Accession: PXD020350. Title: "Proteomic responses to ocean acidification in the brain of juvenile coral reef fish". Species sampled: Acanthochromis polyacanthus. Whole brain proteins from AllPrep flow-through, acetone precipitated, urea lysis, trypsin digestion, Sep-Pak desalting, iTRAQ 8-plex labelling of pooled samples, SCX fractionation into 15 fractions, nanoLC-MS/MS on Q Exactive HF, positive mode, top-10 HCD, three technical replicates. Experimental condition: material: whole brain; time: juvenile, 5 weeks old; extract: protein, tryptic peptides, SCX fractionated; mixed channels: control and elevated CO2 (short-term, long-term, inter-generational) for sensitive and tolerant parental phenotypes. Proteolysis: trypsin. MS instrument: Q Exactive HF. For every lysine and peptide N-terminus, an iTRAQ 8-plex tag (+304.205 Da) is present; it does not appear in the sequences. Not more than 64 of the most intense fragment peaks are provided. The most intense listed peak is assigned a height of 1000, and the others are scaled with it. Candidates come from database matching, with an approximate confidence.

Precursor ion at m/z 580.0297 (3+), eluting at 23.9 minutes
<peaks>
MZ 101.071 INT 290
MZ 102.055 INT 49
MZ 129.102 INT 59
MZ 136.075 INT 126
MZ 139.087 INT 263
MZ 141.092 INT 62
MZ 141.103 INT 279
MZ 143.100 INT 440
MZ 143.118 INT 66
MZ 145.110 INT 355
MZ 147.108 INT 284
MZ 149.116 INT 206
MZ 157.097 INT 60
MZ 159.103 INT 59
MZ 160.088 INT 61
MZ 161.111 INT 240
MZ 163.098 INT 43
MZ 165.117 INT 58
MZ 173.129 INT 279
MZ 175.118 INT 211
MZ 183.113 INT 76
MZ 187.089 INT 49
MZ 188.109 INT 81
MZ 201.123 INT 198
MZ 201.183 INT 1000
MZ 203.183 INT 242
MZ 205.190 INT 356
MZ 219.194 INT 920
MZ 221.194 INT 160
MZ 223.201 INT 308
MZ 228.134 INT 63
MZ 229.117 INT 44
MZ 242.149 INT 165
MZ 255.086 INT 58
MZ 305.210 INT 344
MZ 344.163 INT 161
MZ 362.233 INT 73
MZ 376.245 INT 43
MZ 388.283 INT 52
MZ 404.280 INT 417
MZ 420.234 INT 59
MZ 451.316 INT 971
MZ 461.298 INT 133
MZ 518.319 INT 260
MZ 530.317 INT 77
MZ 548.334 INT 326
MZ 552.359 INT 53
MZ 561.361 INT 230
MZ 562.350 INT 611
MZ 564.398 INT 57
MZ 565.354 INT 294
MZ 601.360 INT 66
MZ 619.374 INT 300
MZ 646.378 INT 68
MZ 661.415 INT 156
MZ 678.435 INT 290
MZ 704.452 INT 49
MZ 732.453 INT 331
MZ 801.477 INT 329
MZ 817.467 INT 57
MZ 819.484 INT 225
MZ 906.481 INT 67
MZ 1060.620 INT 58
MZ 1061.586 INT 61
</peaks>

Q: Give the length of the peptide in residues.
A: 10 residues in total.

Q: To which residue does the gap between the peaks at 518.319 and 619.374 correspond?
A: The spacing of 101.055 matches threonine (T), whose residue mass is 101.048.

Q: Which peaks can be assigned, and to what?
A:
y1: 451.316
y3: 678.435
b1: 404.280
b2: 518.319
b3: 619.374
b4: 732.453
b5: 819.484
b7: 1060.620
y2-H2O: 561.361
y2-NH3: 562.350
y3-NH3: 661.415
b3-H2O: 601.360
b5-H2O: 801.477
a4: 704.452
immonium Q: 101.071
tag ion: 305.210

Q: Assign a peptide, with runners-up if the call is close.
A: VNTLSLQVQK 0.99